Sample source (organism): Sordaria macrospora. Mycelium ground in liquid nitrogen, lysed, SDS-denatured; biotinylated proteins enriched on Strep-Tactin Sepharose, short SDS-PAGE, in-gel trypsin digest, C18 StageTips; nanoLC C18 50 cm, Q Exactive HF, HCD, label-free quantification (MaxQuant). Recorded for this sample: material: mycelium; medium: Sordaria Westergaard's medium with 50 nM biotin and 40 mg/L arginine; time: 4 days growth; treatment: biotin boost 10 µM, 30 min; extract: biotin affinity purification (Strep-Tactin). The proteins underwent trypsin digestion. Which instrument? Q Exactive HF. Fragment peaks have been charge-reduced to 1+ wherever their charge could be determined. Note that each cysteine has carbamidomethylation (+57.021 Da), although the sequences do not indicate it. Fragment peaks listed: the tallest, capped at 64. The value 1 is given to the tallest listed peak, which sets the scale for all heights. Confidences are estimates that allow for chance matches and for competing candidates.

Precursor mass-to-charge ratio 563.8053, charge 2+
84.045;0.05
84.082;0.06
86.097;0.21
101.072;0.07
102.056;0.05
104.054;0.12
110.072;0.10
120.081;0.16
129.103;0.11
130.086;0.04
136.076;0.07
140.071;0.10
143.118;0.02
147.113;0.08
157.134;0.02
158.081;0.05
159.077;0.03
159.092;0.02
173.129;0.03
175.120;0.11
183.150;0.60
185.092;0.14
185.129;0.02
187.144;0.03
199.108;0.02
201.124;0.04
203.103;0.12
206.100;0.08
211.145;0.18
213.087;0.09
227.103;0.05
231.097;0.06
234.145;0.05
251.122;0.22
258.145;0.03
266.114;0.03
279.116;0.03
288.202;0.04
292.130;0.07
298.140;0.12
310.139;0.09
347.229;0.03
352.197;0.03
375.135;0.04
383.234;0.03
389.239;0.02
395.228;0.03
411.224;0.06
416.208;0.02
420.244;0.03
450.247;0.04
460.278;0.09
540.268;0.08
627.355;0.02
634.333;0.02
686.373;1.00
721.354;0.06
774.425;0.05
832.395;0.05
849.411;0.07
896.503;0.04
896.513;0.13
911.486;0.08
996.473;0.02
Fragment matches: {"686.373": "y6+", "86.097": "L/I immonium", "896.513": "y8+", "298.140": "internal PEA", "203.103": "a2+", "129.103": "y1-H2O+", "310.139": "b3-H2O+", "213.087": "b2-H2O+", "460.278": "y4+", "540.268": "internal PEALE", "147.113": "y1+", "411.224": "internal IPEA", "231.097": "b2+", "84.082": "K-NH3 immonium", "102.056": "a1+", "84.045": "E-H2O immonium", "130.086": "y1-NH3+", "258.145": "y2-H2O+", "389.239": "y3+"}
Top hit: ETPIPEALEK, 98%
Precursor error: +3.8 ppm
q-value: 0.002
From protein: Tryptophan--tRNA ligase, cytoplasmic (SMACR_06611, A0A8S8ZID7)
Organism: Sordaria macrospora
Observed mass: 1125.596 Da
Residues whose order the peaks leave open: E1-T2, P3-I4, P5-E6, L8-E9